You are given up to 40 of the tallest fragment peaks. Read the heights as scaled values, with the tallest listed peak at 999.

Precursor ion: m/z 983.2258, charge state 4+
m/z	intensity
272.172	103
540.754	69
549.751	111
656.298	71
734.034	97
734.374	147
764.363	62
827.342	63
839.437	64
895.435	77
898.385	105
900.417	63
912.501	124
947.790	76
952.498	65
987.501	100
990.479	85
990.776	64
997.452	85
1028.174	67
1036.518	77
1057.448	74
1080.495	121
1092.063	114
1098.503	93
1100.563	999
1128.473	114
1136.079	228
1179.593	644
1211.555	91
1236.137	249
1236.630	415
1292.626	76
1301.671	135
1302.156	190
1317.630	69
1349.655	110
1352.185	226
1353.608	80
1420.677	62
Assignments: 987.501 [y16²⁺], 1100.563 [y18²⁺ +PE], 734.034 [y18³⁺], 1136.079 [y19²⁺ +A], 1179.593 [y20²⁺ +S], 1236.137 [y21²⁺ +L], 1301.671 [y22²⁺ +M], 1352.185 [y23²⁺ +T], 1057.448 [b10], 1128.473 [b11 +A], 734.374 [y18³⁺+i], 1236.630 [y21²⁺+i]
ID: TEPVAEEGEDAVTMLSAPEALTEEEQEELRRELTK
Confidence in the match: highly likely
Formula: C164H269N43O66S
Theoretical neutral mass: 3928.8736 Da
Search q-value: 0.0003
Species: Mus musculus
Observed mass: 3928.874 Da

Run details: Organism of origin: Mus musculus. Cleaved with trypsin. Acquired on Orbitrap Exploris 480 with HCD.